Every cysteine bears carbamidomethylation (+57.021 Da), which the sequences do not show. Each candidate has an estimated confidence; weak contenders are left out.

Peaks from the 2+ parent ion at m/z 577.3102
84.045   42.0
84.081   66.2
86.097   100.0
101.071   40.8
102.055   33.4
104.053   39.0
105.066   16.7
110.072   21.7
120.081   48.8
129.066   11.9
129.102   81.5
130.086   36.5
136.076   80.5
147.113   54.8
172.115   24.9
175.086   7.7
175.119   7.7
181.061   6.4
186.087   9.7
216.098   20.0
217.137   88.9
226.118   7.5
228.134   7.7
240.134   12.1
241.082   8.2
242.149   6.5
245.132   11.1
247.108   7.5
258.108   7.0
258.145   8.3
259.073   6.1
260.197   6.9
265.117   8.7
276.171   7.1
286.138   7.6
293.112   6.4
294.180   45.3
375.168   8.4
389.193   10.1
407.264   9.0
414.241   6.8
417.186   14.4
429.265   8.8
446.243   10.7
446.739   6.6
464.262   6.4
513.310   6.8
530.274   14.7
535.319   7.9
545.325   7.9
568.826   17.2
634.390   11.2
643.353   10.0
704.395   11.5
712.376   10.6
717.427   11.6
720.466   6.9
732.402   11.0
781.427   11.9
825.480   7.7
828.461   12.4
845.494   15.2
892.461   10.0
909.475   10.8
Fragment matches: 86.10 immonium L/I | 217.14 a2 | 129.10 y1-H2O | 84.08 immonium K-NH3 | 147.11 y1 | 120.08 immonium F | 294.18 y2 | 84.05 immonium Q-NH3 | 101.07 immonium Q | 104.05 immonium M | 130.09 y1-NH3 | 781.43 y6 | 717.43 y6-CH4SO | 634.39 y5 | 245.13 b2 | 892.46 y7-NH3 | 407.26 y3 | 375.17 int. QM(ox)V | 535.32 y4 | 276.17 y2-H2O
Best hit: MLQM(ox)VQLFK
Estimated confidence: 99%
Modifications: oxidation on M4
Elemental formula: C52H88N12O13S2
Explained intensity: 57%
Cleavages seen: 7 of 8
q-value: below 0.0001
Protein match: SEC14 domain and spectrin repeat-containing protein 1 (Sestd1, Q80UK0)
Organism: Mus musculus
Neutral mass: 1152.606 Da
Stretches of unproven order: M1-L2

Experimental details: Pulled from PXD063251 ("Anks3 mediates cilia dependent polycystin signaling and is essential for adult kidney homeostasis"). Source species: Mus musculus. The sample: strain: Pkd1 flox/flox; Pax8rtTA; TetOCre; material: primary kidney cell culture; extract: anti-Anks3 immunoprecipitate, 75 kDa gel band. The digestion used trypsin. The data come from Q Exactive Plus.